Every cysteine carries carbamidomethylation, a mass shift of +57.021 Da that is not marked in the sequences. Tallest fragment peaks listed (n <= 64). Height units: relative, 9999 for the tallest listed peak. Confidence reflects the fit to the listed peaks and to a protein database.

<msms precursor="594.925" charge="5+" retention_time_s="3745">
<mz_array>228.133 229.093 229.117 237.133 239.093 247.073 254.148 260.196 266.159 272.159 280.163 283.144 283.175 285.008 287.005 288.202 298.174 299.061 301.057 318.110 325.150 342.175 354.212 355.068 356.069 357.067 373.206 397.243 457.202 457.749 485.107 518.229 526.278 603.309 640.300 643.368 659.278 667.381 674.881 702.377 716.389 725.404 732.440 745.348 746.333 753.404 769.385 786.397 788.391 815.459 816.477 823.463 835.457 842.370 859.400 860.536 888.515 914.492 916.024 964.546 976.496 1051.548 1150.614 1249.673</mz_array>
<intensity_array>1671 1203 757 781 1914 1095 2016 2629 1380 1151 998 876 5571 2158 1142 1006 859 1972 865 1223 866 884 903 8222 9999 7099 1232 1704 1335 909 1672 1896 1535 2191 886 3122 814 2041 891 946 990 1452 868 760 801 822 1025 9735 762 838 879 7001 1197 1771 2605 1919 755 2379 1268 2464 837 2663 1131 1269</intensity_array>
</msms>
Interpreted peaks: [(260.20, "y_2"), (786.40, "y_7"), (914.49, "y_8"), (457.75, "y_8^2+"), (1051.55, "y_9"), (526.28, "y_9^2+"), (1150.61, "y_10"), (1249.67, "y_11"), (674.88, "y_12^2+"), (725.40, "y_13^2+"), (823.46, "y_15^2+"), (916.02, "y_17^2+"), (964.55, "y_18^2+"), (643.37, "y_18^3+"), (272.16, "b_3"), (518.23, "b_5"), (745.35, "b_7"), (859.40, "b_8"), (254.15, "b_3-H2O"), (842.37, "b_8-NH3"), (228.13, "internal LN"), (229.09, "internal NN"), (229.12, "internal DL"), (237.13, "internal VH"), (247.07, "internal MD"), (266.16, "internal HK"), (280.16, "internal PVT-H2O"), (283.18, "internal PGK"), (298.17, "internal PVT"), (318.11, "internal AMD"), (342.18, "internal LNN"), (354.21, "internal APGK"), (397.24, "internal PVTV"), (457.20, "internal DLNN")]
Leading candidate: LSAMDLNNLAPGKPVTVVVHKPNGEEIK - 99%
PTMs: none | Formula: C131H220N36O40S | Calculated monoisotopic mass: 2969.6008 Da | Cleavages seen: 15 of 27 | Protein match: Aconitate hydratase A (acnA, A0A0K2G845) | Position in protein: 696-723 | Organism: Nitrospira moscoviensis | Neutral mass: 2969.589 Da | Order not fixed by the main ion series: L1-A3, M4-D5, L6-N7, L9-A10, G12-K13, P14-V15, P22-E26, I27-K28

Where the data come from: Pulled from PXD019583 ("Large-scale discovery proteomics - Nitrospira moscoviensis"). Material from Nitrospira moscoviensis was analysed. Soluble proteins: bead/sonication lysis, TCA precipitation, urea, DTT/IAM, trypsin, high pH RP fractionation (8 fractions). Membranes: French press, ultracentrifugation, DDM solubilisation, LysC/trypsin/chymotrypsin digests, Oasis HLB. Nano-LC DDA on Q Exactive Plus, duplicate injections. Recorded for this sample: run type: fraction series; strain: M-1; genome: NZ_CP011801.1; material: cells; medium: NOB mineral salts medium with nitrite; setting: membrane bioreactor, steady state; extract: soluble protein fraction, high pH reversed-phase fractionated; fraction: high pH fraction 8. Protein digestion was performed with trypsin.